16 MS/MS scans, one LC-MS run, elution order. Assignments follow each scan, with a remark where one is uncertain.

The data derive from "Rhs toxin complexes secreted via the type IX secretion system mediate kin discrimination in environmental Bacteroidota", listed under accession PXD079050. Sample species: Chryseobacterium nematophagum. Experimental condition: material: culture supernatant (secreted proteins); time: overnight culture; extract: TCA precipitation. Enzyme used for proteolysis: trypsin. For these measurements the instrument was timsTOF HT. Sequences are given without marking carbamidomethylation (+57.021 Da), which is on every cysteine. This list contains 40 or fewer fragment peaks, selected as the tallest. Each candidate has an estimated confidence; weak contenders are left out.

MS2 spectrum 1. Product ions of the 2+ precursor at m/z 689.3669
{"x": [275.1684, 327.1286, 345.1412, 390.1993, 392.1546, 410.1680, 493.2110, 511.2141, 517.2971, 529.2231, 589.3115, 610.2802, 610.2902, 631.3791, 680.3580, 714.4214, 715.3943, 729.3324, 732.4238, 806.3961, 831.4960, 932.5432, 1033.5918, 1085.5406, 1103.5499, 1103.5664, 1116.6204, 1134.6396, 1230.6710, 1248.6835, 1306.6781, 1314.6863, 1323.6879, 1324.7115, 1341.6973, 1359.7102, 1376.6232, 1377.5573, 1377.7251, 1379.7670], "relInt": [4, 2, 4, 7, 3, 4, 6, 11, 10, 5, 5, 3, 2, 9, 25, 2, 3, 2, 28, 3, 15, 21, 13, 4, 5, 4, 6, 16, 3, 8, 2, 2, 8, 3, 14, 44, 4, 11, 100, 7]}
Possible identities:
1) ENTTTVTLKDQK | almost certain
Theoretical neutral mass: 1376.7147 Da
Identified fragments: 275.1684 -> y2 | 390.1993 -> y3 | 631.3791 -> y5 | 732.4238 -> y6 | 831.4960 -> y7 | 932.5432 -> y8 | 1033.5918 -> y9 | 517.2971 -> y9++ | 1134.6396 -> y10 | 1248.6835 -> y11 | 345.1412 -> b3 | 714.4214 -> y6-H2O | 715.3943 -> y6-NH3 | 1116.6204 -> y10-H2O | 1230.6710 -> y11-H2O | 327.1286 -> b3-H2O | 529.2231 -> b5-H2O | 1085.5406 -> b10-H2O | 680.3580 -> precursor-H2O++ | 1377.7251 -> precursor

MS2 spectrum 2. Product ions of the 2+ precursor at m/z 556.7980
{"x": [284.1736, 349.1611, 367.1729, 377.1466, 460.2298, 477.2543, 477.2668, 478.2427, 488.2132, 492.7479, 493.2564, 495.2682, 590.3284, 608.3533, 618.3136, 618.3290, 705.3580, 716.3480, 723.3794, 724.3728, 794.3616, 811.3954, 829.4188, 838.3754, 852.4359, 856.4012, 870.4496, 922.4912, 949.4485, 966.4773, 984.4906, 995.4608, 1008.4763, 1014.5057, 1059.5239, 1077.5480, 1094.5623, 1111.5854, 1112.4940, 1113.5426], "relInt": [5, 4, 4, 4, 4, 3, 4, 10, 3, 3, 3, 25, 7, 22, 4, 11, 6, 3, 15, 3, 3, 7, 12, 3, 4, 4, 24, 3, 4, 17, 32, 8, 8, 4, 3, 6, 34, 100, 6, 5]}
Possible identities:
1) KNFDLPNHK | almost certain
Theoretical neutral mass: 1111.5774 Da
Identified fragments: 284.1736 -> y2 | 495.2682 -> y4 | 608.3533 -> y5 | 723.3794 -> y6 | 870.4496 -> y7 | 984.4906 -> y8 | 492.7479 -> y8++ | 618.3290 -> b5 | 829.4188 -> b7 | 966.4773 -> b8 | 477.2543 -> y4-H2O | 478.2427 -> y4-NH3 | 705.3580 -> y6-H2O | 852.4359 -> y7-H2O | 488.2132 -> b4-NH3 | 949.4485 -> b8-NH3 | 590.3284 -> a5 | 349.1611 -> int. PNH | 377.1466 -> int. NFD

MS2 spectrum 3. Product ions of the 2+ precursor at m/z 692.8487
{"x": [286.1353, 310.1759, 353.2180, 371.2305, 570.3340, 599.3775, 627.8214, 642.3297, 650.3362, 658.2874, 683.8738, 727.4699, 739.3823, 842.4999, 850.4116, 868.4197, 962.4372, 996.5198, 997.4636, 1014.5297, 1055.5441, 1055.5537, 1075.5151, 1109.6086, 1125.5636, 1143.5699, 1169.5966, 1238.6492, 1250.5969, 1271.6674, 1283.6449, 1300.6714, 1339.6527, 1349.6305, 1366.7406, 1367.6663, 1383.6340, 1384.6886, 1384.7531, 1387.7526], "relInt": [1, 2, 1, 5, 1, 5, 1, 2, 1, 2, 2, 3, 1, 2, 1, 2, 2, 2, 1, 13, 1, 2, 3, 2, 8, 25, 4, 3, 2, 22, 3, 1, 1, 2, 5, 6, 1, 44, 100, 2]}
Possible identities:
1) TNNNQDKFLYK | highly likely
Theoretical neutral mass: 1383.6783 Da
Identified fragments: 310.1759 -> y2 | 570.3340 -> y4 | 1055.5537 -> y8 | 1169.5966 -> y9 | 1283.6449 -> y10 | 642.3297 -> y10++ | 962.4372 -> b8 | 1075.5151 -> b9 | 1384.6886 -> precursor

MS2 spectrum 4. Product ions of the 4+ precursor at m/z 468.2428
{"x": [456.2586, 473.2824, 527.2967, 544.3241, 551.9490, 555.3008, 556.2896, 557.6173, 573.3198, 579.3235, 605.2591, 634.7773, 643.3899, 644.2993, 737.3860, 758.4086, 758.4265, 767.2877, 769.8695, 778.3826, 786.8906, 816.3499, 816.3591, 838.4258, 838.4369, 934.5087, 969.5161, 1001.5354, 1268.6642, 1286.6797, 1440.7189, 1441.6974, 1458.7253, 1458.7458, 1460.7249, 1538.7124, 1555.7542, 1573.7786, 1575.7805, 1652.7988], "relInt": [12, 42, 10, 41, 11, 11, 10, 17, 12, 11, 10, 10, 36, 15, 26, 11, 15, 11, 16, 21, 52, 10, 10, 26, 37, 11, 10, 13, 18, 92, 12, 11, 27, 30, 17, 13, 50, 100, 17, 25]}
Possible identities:
1) TVPNGDERDKDVANAIR | almost certain
Theoretical neutral mass: 1868.9341 Da
Identified fragments: 473.2824 -> y4 | 544.3241 -> y5 | 643.3899 -> y6 | 758.4086 -> y7 | 1001.5354 -> y9 | 579.3235 -> y10++ | 1286.6797 -> y11 | 1458.7253 -> y13 | 786.8906 -> y14++ | 456.2586 -> y4-NH3 | 527.2967 -> y5-NH3 | 1268.6642 -> y11-H2O | 1440.7189 -> y13-H2O | 1441.6974 -> y13-NH3 | 1555.7542 -> y14-NH3 | 778.3826 -> y14-NH3++ | 1652.7988 -> y15-NH3

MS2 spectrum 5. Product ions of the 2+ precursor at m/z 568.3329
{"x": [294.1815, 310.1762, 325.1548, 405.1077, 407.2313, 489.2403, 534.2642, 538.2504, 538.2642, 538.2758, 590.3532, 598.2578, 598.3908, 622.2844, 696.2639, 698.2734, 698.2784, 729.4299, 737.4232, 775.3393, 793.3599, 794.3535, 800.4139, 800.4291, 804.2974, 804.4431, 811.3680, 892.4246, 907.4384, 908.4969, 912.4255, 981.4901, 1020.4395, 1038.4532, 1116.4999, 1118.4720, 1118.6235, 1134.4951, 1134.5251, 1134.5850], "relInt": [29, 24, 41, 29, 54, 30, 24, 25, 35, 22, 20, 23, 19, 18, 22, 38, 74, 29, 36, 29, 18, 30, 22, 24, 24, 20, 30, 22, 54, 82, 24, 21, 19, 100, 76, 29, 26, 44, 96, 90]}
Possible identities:
1) KVGSLIMPYK | highly likely
Theoretical neutral mass: 1134.6471 Da
Identified fragments: 310.1762 -> y2 | 407.2313 -> y3 | 538.2642 -> y4 | 908.4969 -> y8 | 598.3908 -> b6 | 729.4299 -> b7

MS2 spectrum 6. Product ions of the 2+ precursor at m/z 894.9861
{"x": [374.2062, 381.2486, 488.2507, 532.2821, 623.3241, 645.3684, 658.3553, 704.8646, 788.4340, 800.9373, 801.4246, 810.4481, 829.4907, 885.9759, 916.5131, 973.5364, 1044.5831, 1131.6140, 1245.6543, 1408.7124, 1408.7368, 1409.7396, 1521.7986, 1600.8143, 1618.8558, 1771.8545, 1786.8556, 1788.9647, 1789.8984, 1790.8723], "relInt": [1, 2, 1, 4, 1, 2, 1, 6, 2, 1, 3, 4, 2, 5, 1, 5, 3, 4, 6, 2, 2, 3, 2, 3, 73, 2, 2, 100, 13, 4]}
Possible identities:
1) GIPIYNSAGSALIKDNR | almost certain
Theoretical neutral mass: 1787.9530 Da
Identified fragments: 532.2821 -> y4 | 645.3684 -> y5 | 829.4907 -> y7 | 916.5131 -> y8 | 973.5364 -> y9 | 1044.5831 -> y10 | 1131.6140 -> y11 | 1245.6543 -> y12 | 623.3241 -> y12++ | 1408.7124 -> y13 | 704.8646 -> y13++ | 1521.7986 -> y14 | 1618.8558 -> y15 | 381.2486 -> b4 | 658.3553 -> b6 | 1600.8143 -> y15-H2O | 800.9373 -> y15-H2O++ | 801.4246 -> y15-NH3++ | 885.9759 -> precursor-H2O++ | 1788.9647 -> precursor | 374.2062 -> int. PIY | 488.2507 -> int. PIYN

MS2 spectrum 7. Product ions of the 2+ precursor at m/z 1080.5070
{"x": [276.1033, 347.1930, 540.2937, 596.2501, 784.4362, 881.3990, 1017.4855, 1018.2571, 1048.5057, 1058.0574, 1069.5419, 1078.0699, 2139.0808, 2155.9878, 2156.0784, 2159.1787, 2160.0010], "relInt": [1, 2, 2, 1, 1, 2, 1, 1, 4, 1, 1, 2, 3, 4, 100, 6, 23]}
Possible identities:
1) IDGIETM(ox)QIYDHAFYAEK | about even
Identified fragments: 347.1930 -> y3 | 881.3990 -> y14++ | 1017.4855 -> b9 | 1048.5057 -> precursor-CH4SO++ | 2160.0010 -> precursor

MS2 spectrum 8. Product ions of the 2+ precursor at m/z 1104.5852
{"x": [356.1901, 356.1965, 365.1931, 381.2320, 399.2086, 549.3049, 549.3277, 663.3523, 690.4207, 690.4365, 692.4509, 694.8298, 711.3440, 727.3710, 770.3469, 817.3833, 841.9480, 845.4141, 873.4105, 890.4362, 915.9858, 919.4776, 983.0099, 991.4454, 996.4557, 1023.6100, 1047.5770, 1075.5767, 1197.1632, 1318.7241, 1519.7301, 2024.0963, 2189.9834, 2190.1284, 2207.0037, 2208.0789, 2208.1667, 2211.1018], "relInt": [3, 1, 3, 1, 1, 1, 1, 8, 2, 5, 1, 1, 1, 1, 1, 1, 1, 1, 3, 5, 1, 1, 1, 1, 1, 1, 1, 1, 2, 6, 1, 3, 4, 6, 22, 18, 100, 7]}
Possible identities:
1) NAGIIGSNYPESTTIPLVHPK | highly likely
Theoretical neutral mass: 2207.1586 Da
Identified fragments: 381.2320 -> y3 | 690.4365 -> y6 | 1318.7241 -> y12 | 841.9480 -> y15++ | 1047.5770 -> y20++ | 356.1901 -> b4 | 727.3710 -> b8 | 890.4362 -> b9 | 983.0099 -> b19++ | 873.4105 -> b9-NH3 | 2208.1667 -> precursor

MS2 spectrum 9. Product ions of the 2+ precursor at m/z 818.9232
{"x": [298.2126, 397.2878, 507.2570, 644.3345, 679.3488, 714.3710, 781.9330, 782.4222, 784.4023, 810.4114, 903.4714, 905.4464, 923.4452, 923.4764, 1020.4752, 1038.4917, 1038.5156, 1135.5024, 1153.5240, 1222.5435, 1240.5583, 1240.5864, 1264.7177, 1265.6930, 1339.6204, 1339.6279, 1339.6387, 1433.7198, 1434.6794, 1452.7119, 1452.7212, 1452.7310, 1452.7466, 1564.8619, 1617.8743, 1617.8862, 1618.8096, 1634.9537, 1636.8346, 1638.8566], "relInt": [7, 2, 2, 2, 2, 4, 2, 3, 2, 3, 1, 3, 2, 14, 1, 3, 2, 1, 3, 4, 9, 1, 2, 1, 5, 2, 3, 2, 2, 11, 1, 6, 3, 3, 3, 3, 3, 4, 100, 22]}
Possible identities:
1) ALLVSDDPFRDFNK | almost certain
Theoretical neutral mass: 1635.8257 Da
Identified fragments: 679.3488 -> y5 | 923.4764 -> y7 | 1038.4917 -> y8 | 1153.5240 -> y9 | 1240.5583 -> y10 | 1339.6279 -> y11 | 1452.7119 -> y12 | 298.2126 -> b3 | 397.2878 -> b4 | 714.3710 -> b7 | 905.4464 -> y7-H2O | 1020.4752 -> y8-H2O | 1135.5024 -> y9-H2O | 1222.5435 -> y10-H2O | 1434.6794 -> y12-H2O | 810.4114 -> precursor-NH3++ | 1636.8346 -> precursor

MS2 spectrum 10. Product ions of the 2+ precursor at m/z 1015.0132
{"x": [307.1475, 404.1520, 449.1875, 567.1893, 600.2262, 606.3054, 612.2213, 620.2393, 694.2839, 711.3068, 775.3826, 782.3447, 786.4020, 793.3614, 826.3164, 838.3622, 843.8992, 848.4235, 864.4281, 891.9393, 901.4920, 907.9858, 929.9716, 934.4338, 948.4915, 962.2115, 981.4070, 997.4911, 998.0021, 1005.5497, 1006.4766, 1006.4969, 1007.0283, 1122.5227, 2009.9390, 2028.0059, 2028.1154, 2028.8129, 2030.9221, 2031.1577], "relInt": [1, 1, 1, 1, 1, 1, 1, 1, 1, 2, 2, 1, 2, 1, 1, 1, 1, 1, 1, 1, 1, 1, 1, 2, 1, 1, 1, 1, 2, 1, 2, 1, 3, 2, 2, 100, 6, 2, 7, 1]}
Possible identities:
1) NGNYYVASELKALEGICK | about even
Identified fragments: 307.1475 -> y2 | 711.3068 -> b6 | 782.3447 -> b7 | 901.4920 -> y8-NH3 | 694.2839 -> b6-NH3 | 981.4070 -> b9-NH3 | 1006.4969 -> precursor-NH3++

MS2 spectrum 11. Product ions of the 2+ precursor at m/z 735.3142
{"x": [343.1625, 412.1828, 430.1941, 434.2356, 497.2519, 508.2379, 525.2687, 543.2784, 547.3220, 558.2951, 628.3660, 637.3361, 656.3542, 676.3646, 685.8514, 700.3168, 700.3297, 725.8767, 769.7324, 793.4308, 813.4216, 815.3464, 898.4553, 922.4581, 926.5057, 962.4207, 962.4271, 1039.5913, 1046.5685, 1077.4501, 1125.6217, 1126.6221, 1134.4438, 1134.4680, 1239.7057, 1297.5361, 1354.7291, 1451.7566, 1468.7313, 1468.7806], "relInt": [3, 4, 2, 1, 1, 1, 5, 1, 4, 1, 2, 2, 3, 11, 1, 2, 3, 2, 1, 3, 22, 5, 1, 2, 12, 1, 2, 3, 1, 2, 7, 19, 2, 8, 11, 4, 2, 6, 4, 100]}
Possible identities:
1) TAYGDFDFCAFR | highly likely
Theoretical neutral mass: 1468.6082 Da
Identified fragments: 700.3297 -> y5 | 815.3464 -> y6 | 962.4207 -> y7 | 1077.4501 -> y8 | 1134.4680 -> y9 | 1297.5361 -> y10

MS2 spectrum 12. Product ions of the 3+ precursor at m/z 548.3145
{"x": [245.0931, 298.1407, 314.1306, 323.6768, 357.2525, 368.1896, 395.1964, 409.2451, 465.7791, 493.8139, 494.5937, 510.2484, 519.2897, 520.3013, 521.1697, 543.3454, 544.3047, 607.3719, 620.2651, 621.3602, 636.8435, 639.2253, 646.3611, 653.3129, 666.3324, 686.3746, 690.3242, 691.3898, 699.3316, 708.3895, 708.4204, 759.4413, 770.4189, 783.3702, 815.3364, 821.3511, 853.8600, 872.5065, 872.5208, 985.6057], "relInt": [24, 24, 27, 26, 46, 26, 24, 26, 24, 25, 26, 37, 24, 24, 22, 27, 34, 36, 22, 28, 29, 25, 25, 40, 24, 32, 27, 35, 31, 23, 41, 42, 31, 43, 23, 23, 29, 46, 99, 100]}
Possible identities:
1) NITTEVLLLDDIKR | highly likely
Theoretical neutral mass: 1641.9301 Da
Identified fragments: 646.3611 -> y5 | 323.6768 -> y5++ | 759.4413 -> y6 | 872.5208 -> y7 | 985.6057 -> y8 | 607.3719 -> y10++ | 708.4204 -> y12++

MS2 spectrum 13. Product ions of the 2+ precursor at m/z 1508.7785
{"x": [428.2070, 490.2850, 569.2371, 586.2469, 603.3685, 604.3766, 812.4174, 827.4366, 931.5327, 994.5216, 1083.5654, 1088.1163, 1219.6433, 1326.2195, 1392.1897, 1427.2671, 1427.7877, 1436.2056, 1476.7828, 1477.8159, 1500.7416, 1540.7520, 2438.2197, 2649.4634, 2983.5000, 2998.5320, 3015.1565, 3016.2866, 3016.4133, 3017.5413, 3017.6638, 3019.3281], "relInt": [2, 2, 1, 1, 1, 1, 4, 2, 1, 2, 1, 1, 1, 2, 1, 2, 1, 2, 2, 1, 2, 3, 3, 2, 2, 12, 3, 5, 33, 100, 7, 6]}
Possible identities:
1) QQEAEIISIANNTQPATFENTIITLEK | highly likely
Theoretical neutral mass: 3015.5401 Da
Identified fragments: 490.2850 -> y4 | 603.3685 -> y5 | 931.5327 -> y8 | 1476.7828 -> y13 | 586.2469 -> b5 | 812.4174 -> b7 | 1083.5654 -> b10 | 1540.7520 -> b14 | 994.5216 -> b9-H2O

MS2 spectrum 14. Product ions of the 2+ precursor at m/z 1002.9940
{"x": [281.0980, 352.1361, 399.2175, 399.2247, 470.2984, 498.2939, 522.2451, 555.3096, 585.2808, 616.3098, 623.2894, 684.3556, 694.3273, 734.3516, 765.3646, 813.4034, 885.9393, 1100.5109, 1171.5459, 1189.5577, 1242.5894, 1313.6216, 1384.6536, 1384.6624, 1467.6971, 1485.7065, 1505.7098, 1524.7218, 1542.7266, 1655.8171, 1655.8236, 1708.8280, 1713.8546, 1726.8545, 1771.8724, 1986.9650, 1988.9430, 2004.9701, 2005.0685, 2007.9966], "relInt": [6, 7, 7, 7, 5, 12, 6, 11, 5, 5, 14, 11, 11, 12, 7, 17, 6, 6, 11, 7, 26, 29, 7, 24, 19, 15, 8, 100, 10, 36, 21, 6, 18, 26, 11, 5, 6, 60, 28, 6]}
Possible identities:
1) SFGPLTNVDAFYNAFDVK | about even
Identified fragments: 1189.5577 -> y10 | 1713.8546 -> y15 | 885.9393 -> y16++ | 1171.5459 -> y10-H2O | 1384.6536 -> y12-H2O | 1485.7065 -> y13-H2O | 2004.9701 -> precursor

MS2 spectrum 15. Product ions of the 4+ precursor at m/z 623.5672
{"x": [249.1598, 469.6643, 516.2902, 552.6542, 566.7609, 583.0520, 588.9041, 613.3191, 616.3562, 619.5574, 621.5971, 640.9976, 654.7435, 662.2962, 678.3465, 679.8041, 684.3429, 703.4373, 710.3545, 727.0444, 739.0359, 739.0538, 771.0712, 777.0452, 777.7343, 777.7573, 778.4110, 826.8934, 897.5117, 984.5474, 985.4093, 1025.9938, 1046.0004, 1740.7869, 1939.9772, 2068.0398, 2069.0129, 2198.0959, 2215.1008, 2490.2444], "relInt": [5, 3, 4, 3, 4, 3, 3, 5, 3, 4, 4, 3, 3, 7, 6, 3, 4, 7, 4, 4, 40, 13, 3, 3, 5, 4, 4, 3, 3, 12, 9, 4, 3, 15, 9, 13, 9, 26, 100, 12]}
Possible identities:
1) YIFETHFHADFVSGHLDLSKK | highly likely
Theoretical neutral mass: 2490.2332 Da
Identified fragments: 703.4373 -> y6 | 897.5117 -> y8 | 984.5474 -> y9 | 613.3191 -> y16+++ | 2068.0398 -> y18 | 2215.1008 -> y19 | 739.0359 -> y19+++ | 1025.9938 -> y18-NH3++ | 2198.0959 -> y19-NH3 | 249.1598 -> a2

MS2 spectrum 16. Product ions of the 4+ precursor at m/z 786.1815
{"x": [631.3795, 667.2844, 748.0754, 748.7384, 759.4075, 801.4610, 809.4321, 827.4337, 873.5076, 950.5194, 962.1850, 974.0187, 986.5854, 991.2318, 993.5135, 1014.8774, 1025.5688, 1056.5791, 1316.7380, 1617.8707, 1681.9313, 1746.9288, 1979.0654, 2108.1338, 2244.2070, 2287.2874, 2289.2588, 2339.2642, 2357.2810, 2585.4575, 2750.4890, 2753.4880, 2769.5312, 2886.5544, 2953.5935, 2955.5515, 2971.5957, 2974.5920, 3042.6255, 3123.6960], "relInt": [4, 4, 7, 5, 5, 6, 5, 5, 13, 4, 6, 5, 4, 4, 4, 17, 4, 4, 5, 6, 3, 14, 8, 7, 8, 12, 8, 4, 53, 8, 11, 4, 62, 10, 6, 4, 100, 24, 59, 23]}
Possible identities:
1) VASDPSNAIIKVTVEATEKSDILESLLNGK | highly likely
Theoretical neutral mass: 3140.6816 Da
Identified fragments: 631.3795 -> y6 | 873.5076 -> y8 | 986.5854 -> y9 | 1316.7380 -> y12 | 1617.8707 -> y15 | 809.4321 -> y15++ | 1746.9288 -> y16 | 974.0187 -> y18++ | 2287.2874 -> y21 | 2585.4575 -> y24 | 2769.5312 -> y26 | 962.1850 -> y27+++ | 2971.5957 -> y28 | 3042.6255 -> y29 | 1014.8774 -> y29+++ | 2953.5935 -> y28-H2O